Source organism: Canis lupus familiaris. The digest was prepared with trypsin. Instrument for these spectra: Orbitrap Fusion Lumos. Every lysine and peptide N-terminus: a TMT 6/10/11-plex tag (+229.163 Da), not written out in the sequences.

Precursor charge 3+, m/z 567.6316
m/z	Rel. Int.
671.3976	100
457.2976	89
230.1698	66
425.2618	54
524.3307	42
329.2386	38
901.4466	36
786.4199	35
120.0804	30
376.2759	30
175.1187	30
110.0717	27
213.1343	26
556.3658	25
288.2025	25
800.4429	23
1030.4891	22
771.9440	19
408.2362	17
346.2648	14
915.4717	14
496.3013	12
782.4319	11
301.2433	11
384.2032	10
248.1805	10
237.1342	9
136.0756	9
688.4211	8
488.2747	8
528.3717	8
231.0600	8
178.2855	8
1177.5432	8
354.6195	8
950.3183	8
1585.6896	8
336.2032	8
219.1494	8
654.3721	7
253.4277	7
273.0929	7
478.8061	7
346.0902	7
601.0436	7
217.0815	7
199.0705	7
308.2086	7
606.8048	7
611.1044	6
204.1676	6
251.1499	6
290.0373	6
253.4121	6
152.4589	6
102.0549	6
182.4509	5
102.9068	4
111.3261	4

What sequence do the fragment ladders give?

The precursor is at m/z 567.6316, its charge is 3+, and its neutral mass is 1699.873 Da.

y series from the C-terminal end, starting value H2O + H+ (19.018):
y1 175.1187: +156.1009 = R
y2 288.2025: +113.0838 = L/I
y3 425.2618: +137.0593 = H
y4 524.3307: +99.0689 = V
y6 800.4429: +276.1122 = a gap consistent with E + F
y7 915.4717: +115.0288 = D
Mass difference, last y ion to MH+: 785.41 = an unresolved gap

Here is the b series, read from the N-terminus and starting from a proton (1.007):
b1 329.2386: +328.2313 = V with the terminal +229.16
b2 457.2976: +128.0590 = Q
b3 556.3658: +99.0682 = V
b4 671.3976: +115.0318 = D
b5 786.4199: +115.0223 = D
b6 901.4466: +115.0267 = D
b7 1030.4891: +129.0425 = E

b 1030.4891 plus y 524.3307 differs from the neutral mass plus two protons by 147.07 = F

The matched peptide reads VQVDDDEFVHLR and has a calculated mass of 1699.873 Da. The steps do not tell L from I, so the letters chosen there are not shown by the ladders.

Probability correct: 99%
Labelled peaks:
y1: 175.1187
y2: 288.2025
y3: 425.2618
y3(2+): 213.1343
y4: 524.3307
y5(2+): 336.2032
y6: 800.4429
y7: 915.4717
b1: 329.2386
b2: 457.2976
b3: 556.3658
b4: 671.3976
b5: 786.4199
b6: 901.4466
b7: 1030.4891
y3-NH3: 408.2362
y6-H2O: 782.4319
b4-NH3: 654.3721
a1: 301.2433
a3: 528.3717
internal DD: 231.0600
internal VH: 237.1342
internal HL: 251.1499
internal DDD: 346.0902
internal FVH: 384.2032
imm(E): 102.0549
imm(H): 110.0717
imm(F): 120.0804
intact tag: 230.1698